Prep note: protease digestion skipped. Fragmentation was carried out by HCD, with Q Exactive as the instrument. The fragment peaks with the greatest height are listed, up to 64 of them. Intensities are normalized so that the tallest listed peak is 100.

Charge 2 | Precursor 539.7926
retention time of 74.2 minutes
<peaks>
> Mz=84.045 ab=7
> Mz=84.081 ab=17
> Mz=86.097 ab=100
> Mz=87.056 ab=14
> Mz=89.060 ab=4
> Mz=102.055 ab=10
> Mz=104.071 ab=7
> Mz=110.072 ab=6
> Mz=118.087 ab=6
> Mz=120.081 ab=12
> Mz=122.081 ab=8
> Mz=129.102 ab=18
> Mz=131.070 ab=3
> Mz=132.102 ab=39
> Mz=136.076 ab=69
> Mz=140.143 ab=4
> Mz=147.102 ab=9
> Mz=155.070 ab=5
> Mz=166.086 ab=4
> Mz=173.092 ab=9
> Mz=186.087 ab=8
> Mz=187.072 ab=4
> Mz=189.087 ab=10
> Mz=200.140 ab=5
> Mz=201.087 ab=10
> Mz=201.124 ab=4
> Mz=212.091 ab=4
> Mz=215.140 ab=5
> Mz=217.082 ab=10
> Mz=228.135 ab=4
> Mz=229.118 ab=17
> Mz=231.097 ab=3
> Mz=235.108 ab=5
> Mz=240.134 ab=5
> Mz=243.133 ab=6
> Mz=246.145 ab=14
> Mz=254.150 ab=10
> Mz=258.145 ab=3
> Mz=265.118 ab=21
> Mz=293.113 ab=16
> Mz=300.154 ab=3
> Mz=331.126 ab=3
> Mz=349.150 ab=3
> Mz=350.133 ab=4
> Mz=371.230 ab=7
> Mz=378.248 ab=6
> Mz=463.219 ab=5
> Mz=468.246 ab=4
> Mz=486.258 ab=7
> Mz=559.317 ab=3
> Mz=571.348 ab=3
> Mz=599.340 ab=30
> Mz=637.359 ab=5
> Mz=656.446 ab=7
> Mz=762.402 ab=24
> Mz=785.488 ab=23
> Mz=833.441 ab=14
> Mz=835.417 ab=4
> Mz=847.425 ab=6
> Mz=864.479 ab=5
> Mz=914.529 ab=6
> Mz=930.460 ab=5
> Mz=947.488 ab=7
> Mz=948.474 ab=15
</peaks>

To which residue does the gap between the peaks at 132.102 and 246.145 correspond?
A gap of 114.043 fits asparagine (N), residue mass 114.043.

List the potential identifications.
  KEIDIYANL (confident)

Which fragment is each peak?
84.045: imm E-H2O, 84.081: imm K-NH3, 86.097: imm L/I, 87.056: imm N, 102.055: imm E, 132.102: y1, 136.076: imm Y, 186.087: internal AN, 215.140: internal EI-CO, 228.135: y2-H2O, 229.118: y2-NH3, 235.108: internal YA, 240.134: b2-H2O, 243.133: internal EI, 246.145: y2, 258.145: b2, 300.154: y3-NH3, 349.150: internal YAN, 371.230: b3, 463.219: y4-NH3, 468.246: b4-H2O, 486.258: b4, 571.348: a5, 599.340: b5, 762.402: b6, 833.441: b7, 930.460: b8-NH3, 947.488: b8

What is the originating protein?
UPF0547 protein C16orf87 (C16orf87, Q6PH81), residues 120 to 128.

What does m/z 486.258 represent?
That peak, m/z 486.258, is b4: the first 4 residues (KEID), charge 1+.

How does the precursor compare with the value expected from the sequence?
The calculated value is m/z 539.7926, and the resulting error is 0.0 ppm.